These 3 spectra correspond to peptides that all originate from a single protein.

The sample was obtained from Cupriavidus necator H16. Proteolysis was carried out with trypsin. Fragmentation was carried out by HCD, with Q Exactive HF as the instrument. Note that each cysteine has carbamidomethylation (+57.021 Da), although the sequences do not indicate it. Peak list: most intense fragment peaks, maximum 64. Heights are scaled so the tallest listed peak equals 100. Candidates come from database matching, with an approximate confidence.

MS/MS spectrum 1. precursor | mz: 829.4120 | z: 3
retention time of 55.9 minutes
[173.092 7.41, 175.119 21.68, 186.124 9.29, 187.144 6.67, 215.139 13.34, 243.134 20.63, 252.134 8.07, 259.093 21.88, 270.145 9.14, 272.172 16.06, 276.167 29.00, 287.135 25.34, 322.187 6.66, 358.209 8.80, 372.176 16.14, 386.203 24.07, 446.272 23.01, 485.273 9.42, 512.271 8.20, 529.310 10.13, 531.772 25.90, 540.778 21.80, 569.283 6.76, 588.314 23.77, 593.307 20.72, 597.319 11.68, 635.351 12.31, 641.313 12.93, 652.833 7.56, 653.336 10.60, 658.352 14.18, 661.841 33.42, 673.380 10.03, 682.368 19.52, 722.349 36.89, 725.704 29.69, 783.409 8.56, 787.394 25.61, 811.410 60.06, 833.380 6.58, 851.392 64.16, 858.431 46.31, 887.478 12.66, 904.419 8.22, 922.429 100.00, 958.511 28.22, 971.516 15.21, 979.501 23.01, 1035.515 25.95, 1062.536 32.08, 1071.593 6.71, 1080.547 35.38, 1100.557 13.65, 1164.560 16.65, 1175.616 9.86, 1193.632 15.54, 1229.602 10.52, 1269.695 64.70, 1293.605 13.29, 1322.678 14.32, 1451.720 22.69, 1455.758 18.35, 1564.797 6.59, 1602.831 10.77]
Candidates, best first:
1) FGLNHIEPATLEELAEEM(+15.99)GLTR: firm
Peaks accounted for: 175.119 y1; 276.167 y2; 446.272 y4; 593.307 y5; 722.349 y6; 851.392 y7; 922.429 y8; 1035.515 y9; 1164.560 y10; 1293.605 y11; 569.283 b5; 682.368 b6; 811.410 b7; 979.501 b9; 1080.547 b10; 540.778 b10^2; 1193.632 b11; 597.319 b11^2; 1322.678 b12; 661.841 b12^2; 1451.720 b13; 1564.797 b14; 186.124 y3-H2O^2; 529.310 y5-CH4SO; 658.352 y6-CH4SO; 787.394 y7-CH4SO; 833.380 y7-H2O; 858.431 y8-CH4SO; 904.419 y8-H2O; 971.516 y9-CH4SO; 1100.557 y10-CH4SO; 1229.602 y11-CH4SO; 1062.536 b10-H2O; 531.772 b10-H2O^2; 1175.616 b11-H2O; 588.314 b11-H2O^2; 652.833 b12-H2O^2; 187.144 internal-TL-CO; 215.139 internal-TL; 243.134 internal-IE; 252.134 internal-PAT-H2O; 259.093 internal-EE; 270.145 internal-PAT; 372.176 internal-LEE; 512.271 internal-PATLE; 641.313 internal-PATLEE; 653.336 b12-H2O^2+i
Likely co-fragmented peptide: TANVVLNTAFGEPTIAVDTHIFR, charge 3, m/z 829.44; its peaks: 173.092 b2; 287.135 b3; 322.187 y2; 386.203 b4; 485.273 b5; 673.380 y5; 887.478 y7; 958.511 y8; 1071.593 y9; 1269.695 y11; 1455.758 y13; 1602.831 y14

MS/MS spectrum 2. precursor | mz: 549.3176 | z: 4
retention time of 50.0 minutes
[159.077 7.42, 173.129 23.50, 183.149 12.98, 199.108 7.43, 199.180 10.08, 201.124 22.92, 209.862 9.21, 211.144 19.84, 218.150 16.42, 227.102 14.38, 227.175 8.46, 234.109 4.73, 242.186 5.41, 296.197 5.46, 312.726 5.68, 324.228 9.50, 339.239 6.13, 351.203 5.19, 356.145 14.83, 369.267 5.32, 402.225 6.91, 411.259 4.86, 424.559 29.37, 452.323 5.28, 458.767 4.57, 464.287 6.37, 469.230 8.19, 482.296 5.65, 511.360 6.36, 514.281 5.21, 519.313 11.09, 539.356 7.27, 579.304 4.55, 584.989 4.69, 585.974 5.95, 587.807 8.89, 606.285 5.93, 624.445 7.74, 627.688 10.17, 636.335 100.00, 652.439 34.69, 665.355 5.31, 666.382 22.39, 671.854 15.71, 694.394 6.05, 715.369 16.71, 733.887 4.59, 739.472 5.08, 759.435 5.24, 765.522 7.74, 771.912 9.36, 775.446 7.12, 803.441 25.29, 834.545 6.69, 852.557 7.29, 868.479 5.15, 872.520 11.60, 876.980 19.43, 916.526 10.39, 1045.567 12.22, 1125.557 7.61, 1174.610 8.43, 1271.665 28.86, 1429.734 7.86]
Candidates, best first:
1) ISIKPLLSAPEELHFSTLAK: firm
Peaks accounted for: 218.150 y2; 519.313 y5; 666.382 y6; 803.441 y7; 402.225 y7^2; 916.526 y8; 458.767 y8^2; 1045.567 y9; 1174.610 y10; 587.807 y10^2; 1271.665 y11; 636.335 y11^2; 424.559 y11^3; 671.854 y12^2; 1429.734 y13; 715.369 y13^2; 771.912 y14^2; 876.980 y16^2; 584.989 y16^3; 627.688 y17^3; 694.394 y19^3; 201.124 b2; 539.356 b5; 652.439 b6; 765.522 b7; 852.557 b8; 514.281 y9-H2O^2; 296.197 b3-H2O; 834.545 b8-H2O; 173.129 a2; 511.360 a5; 624.445 a6; 159.077 internal-SA; 183.149 internal-PL-CO; 199.108 internal-PE-CO; 199.180 internal-LL-CO; 211.144 internal-PL; 227.102 internal-PE; 227.175 internal-LL; 242.186 internal-IK; 324.228 internal-PLL; 339.239 internal-IKP; 356.145 internal-PEE; 411.259 internal-PLLS; 452.323 internal-IKPL; 469.230 internal-PEEL; 482.296 internal-PLLSA; 606.285 internal-PEELH

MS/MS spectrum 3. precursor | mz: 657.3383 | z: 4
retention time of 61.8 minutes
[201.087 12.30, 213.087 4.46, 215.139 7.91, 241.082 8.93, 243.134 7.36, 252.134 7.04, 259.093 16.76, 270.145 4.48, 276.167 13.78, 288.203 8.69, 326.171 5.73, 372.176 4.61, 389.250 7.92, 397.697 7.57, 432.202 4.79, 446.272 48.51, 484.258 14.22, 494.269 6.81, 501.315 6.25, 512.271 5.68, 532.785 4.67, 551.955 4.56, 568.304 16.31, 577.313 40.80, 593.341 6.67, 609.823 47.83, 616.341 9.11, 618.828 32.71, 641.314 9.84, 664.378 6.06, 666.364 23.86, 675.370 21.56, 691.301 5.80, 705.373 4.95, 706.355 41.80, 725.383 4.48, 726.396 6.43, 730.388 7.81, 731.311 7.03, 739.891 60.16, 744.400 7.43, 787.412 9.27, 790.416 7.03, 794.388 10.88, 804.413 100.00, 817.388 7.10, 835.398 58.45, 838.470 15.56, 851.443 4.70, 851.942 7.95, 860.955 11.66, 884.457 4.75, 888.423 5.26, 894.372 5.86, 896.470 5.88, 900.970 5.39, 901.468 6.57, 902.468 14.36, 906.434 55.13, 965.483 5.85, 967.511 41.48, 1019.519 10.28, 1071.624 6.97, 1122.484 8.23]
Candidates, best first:
1) RFGLNHIEPATLEELAEEMGLTR: firm
Peaks accounted for: 276.167 y2; 389.250 y3; 446.272 y4; 577.313 y5; 706.355 y6; 835.398 y7; 906.434 y8; 1019.519 y9; 725.383 b6; 838.470 b7; 967.511 b8; 484.258 b8^2; 532.785 b9^2; 568.304 b10^2; 618.828 b11^2; 675.370 b12^2; 739.891 b13^2; 804.413 b14^2; 860.955 b15^2; 896.470 b16^2; 817.388 y7-H2O; 888.423 y8-H2O; 609.823 b11-H2O^2; 666.364 b12-H2O^2; 851.942 b15-H2O^2; 201.087 internal-AE; 215.139 internal-TL; 241.082 internal-EE-H2O; 243.134 internal-IE; 252.134 internal-PAT-H2O; 259.093 internal-EE; 270.145 internal-PAT; 372.176 internal-LEE; 512.271 internal-PATLE; 641.314 internal-PATLEE

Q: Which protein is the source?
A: RNA polymerase sigma factor RpoS (rpoS, Q0K953).

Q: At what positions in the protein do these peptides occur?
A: ISIKPLLSAPEELHFSTLAK (127-146), RFGLNHIEPATLEELAEEMGLTR (341-363), FGLNHIEPATLEELAEEMGLTR (342-363).

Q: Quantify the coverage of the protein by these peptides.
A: 43 out of 392 residues (11%).